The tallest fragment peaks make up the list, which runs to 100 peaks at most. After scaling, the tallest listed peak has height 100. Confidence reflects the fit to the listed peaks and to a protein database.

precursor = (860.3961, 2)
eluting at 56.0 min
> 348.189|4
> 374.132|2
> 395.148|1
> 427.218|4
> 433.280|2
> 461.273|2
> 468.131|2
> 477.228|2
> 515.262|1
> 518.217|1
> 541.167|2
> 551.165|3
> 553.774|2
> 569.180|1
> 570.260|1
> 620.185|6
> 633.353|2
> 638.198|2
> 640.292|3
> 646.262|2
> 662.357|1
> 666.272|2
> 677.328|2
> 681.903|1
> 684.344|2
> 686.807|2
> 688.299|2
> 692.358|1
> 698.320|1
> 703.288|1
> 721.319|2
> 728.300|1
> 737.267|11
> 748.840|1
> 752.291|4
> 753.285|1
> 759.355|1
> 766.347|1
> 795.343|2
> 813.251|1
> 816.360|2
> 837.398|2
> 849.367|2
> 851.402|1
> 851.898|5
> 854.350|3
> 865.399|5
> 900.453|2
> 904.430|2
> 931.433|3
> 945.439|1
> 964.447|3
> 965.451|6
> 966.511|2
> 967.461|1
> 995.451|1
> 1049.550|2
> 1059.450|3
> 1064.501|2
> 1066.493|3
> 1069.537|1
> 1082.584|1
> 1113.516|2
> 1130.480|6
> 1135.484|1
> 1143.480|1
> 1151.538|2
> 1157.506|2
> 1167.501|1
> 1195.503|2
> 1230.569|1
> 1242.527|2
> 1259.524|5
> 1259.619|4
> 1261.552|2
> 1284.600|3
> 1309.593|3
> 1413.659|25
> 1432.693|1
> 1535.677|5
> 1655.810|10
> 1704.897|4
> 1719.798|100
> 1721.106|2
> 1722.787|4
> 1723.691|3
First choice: IAYLEAENLEM(ox)HDR
Match probability: 99%
Chemical formula: C73H114N20O26S | Calculated monoisotopic mass: 1718.7934 Da | Mass error: -9.1 ppm | Explained intensity: 41% | Taxon: Homo sapiens | Measured neutral mass: 1718.778 Da | Order taken from the database: I1-A2, E7-N8, L9-R14
Matched peaks:
816.360: y6+
1059.450: y8+
1130.480: y9+
1259.524: y10+
686.807: y11++
1535.677: y12+
348.189: b3+
461.273: b4+
904.430: b8+
995.451: y8-CH4SO+
795.343: y13-NH3++
433.280: a4+
851.402: precursor-H2O++
1719.798: precursor+

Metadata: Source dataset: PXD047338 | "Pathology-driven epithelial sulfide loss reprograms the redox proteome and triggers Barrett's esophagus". The sample material stems from Homo sapiens. Conditions of this sample: material: esophageal biopsy. The peptides come from proteins digested with trypsin. The instrument was timsTOF Pro 2.